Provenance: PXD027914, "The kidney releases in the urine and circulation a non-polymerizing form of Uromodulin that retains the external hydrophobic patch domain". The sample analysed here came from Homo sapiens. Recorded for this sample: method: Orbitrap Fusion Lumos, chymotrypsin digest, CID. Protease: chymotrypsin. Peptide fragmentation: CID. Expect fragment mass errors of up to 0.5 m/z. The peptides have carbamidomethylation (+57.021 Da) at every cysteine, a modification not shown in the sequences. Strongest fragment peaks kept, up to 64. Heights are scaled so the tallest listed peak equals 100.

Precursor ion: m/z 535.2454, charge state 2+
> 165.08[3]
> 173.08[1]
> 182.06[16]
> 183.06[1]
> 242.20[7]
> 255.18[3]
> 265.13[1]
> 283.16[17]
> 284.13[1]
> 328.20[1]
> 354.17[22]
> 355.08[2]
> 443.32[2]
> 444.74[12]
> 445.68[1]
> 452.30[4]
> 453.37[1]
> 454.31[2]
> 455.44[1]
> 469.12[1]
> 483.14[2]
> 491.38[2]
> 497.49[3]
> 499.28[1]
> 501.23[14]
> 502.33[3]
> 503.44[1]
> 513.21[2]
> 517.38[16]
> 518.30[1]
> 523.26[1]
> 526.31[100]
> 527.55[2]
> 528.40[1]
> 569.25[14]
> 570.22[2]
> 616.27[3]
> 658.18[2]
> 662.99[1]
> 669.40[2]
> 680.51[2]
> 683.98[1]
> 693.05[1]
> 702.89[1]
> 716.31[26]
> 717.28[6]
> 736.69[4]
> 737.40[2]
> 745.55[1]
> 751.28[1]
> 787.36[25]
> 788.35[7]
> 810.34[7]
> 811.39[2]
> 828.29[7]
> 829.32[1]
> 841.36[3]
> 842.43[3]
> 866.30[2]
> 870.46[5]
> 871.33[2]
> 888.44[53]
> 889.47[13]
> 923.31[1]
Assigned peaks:
| m/z | ion |
|---|---|
| 165.08 | y1-17 |
| 182.06 | y1 |
| 242.20 | b2 |
| 283.16 | y2 |
| 354.17 | y3 |
| 355.08 | y3+i |
| 501.23 | y4 |
| 502.33 | y4+i |
| 526.31 | precursor-18(2+) |
| 569.25 | b5 |
| 570.22 | b5+i |
| 616.27 | y5 |
| 716.31 | b6 |
| 717.28 | b6+i |
| 787.36 | b7 |
| 788.35 | b7+i |
| 810.34 | y7-18 |
| 811.39 | y7-18+i |
| 828.29 | y7 |
| 829.32 | y7+i |
| 870.46 | b8-18 |
| 888.44 | b8 |
| 889.47 | b8+i |
Top hit: LQPDDFATY
Est. probability: 99%
Mods: none
Molecular formula: C49H68N10O17
Calculated mass: 1068.4764 Da
Mass error: -0.1 ppm
Bond coverage: 6 of 8
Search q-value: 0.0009
Observed mass: 1068.476 Da
Peptide ends: one end was not made by the enzyme